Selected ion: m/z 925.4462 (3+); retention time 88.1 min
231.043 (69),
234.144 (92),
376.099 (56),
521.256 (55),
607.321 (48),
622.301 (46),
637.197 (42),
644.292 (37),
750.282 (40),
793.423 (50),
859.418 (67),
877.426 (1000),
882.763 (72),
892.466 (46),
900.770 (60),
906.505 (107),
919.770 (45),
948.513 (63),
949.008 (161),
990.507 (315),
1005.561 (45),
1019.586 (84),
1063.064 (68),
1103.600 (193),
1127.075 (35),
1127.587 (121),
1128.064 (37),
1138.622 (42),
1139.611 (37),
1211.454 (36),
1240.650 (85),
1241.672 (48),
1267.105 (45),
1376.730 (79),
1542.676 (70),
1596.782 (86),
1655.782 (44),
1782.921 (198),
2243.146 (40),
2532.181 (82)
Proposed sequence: IC(+305.07)EDILSVLDQHLIPSATTGESK
Confidence: 40%
Labelled peaks: 234.144 [y2+]; 521.256 [y5+]; 622.301 [y6+]; 859.418 [y9-H2O+]; 877.426 [y9+]; 919.770 [prec-NH3+++]; 948.513 [y18++]; 990.507 [y10+]; 1103.600 [y11+]; 1127.075 [y21++]; 1240.650 [y12+]; 1782.921 [y17+]

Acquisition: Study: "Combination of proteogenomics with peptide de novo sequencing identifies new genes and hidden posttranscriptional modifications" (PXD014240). The sample was sourced from Sordaria macrospora. Digestion of the proteins employed trypsin.